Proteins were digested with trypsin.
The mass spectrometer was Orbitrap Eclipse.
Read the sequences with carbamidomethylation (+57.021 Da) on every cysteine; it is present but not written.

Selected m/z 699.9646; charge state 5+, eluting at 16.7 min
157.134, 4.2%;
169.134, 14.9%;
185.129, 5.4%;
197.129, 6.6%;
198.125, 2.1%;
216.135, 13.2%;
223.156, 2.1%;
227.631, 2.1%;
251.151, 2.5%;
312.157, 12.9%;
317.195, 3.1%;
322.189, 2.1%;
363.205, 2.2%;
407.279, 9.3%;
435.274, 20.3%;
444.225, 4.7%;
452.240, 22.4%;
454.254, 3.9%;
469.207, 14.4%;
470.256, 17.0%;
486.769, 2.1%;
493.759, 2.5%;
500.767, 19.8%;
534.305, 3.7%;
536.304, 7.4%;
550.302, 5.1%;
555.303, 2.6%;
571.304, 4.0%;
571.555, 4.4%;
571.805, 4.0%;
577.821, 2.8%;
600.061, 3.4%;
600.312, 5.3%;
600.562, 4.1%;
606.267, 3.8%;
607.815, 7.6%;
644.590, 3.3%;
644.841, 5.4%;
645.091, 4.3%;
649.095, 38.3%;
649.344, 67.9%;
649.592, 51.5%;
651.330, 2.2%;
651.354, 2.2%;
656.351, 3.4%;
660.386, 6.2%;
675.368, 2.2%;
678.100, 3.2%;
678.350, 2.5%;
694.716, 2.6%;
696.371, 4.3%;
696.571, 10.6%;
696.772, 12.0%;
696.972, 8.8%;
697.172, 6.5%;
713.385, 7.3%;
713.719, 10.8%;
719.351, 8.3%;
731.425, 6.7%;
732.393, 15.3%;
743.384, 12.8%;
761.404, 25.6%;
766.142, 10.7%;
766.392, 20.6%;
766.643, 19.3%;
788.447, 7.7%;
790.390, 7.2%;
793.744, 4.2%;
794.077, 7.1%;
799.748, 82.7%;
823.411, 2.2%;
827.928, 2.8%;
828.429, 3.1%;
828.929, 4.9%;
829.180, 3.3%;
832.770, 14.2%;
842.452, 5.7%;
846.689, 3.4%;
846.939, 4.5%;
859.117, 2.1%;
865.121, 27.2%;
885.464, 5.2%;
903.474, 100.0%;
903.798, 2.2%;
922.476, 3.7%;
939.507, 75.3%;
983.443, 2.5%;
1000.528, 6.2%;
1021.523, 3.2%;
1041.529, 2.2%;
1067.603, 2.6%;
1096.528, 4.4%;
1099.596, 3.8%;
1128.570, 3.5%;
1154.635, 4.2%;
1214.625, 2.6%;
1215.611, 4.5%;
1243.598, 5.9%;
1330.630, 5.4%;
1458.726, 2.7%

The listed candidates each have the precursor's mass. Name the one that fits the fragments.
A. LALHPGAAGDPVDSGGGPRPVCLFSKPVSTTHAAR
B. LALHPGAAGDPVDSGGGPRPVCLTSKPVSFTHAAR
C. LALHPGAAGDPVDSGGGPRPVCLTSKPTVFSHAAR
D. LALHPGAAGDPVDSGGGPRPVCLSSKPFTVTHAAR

A.

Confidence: almost certain, 99%
Peak identities: 157.134 -> a2; 169.134 -> internal-PV-CO; 185.129 -> b2; 197.129 -> internal-PV; 198.125 -> internal-SK-H2O; 216.135 -> internal-SK; 223.156 -> internal-LH-CO; 227.631 -> y4 2+; 251.151 -> internal-LH; 312.157 -> internal-DPV; 317.195 -> y3; 322.189 -> internal-ALH; 363.205 -> internal-FSK; 407.279 -> a4; 435.274 -> b4; 452.240 -> b10 2+; 454.254 -> y4; 469.207 -> internal-PGAAGD; 470.256 -> y9 2+; 500.767 -> b11 2+; 534.305 -> y10 2+; 550.302 -> b12 2+; 555.303 -> y5; 577.821 -> y11 2+; 607.815 -> b13 2+; 651.330 -> b14 2+; 651.354 -> y12 2+; 656.351 -> y6; 660.386 -> b7; 675.368 -> y18 3+; 696.371 -> precursor-H2O 5+; 696.571 -> precursor-H2O 5+ M+1; 696.772 -> precursor-H2O 5+ M+2; 696.972 -> precursor-H2O 5+ M+3; 713.385 -> y20 3+; 713.719 -> y20 3+ M+1; 731.425 -> b8; 732.393 -> y21 3+; 743.384 -> y7; 761.404 -> y22 3+; 788.447 -> b9; 799.748 -> y23 3+; 828.929 -> y15-NH3 2+; 832.770 -> y24 3+; 842.452 -> y8; 865.121 -> y25 3+; 885.464 -> b27 3+; 903.474 -> b10; 922.476 -> y27 3+; 939.507 -> y9; 1000.528 -> b11; 1041.529 -> b22 2+; 1067.603 -> y10; 1099.596 -> b12; 1154.635 -> y11; 1214.625 -> b13